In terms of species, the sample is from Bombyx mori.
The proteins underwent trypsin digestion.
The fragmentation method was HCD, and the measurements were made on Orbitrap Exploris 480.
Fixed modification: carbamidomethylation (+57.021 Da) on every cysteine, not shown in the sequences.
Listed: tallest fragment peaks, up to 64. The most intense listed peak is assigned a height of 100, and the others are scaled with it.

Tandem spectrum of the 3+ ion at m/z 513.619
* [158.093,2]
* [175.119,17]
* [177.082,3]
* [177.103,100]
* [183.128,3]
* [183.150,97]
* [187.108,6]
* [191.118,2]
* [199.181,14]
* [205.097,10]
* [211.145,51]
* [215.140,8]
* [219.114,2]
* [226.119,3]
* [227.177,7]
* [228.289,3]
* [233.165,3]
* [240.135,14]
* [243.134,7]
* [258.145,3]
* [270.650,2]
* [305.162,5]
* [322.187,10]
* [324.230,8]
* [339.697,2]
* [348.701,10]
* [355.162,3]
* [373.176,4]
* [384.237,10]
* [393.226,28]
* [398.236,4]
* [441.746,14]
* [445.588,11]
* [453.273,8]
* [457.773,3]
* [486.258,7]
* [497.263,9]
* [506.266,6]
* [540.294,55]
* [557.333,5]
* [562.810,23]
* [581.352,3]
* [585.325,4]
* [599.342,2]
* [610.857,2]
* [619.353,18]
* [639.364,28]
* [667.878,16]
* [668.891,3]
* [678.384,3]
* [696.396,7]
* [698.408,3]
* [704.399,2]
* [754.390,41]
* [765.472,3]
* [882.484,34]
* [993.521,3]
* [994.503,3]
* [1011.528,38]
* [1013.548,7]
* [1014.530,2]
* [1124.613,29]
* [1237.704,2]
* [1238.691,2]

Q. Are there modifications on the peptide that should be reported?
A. No modification to report.

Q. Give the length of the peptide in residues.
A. Peptide length = 13 residues.

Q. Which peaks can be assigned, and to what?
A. 175.12 y1; 322.19 y2; 393.23 y3; 540.29 y4; 270.65 y4(2+); 639.36 y5; 754.39 y6; 882.48 y7; 441.75 y7(2+); 1011.53 y8; 506.27 y8(2+); 1124.61 y9; 562.81 y9(2+); 1237.70 y10; 619.35 y10(2+); 667.88 y11(2+); 445.59 y11(3+); 205.10 b2; 158.09 y1-NH3; 305.16 y2-NH3; 993.52 y8-H2O; 994.50 y8-NH3; 497.26 y8-H2O(2+); 177.10 a2; 183.15 int(PI-CO); 191.12 int(FA-CO); 199.18 int(II-CO); 211.15 int(PI); 215.14 int(IE-CO); 219.11 int(FA); 227.18 int(II); 240.14 int(EK-H2O); 243.13 int(IE); 258.15 int(EK); 324.23 int(PII); 355.16 int(EKD-H2O); 373.18 int(EKD); 453.27 int(PIIE); 486.26 int(IEKD); 696.40 int(PIIEKD)

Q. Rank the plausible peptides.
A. GFPIIEKDVFAFR [0.99]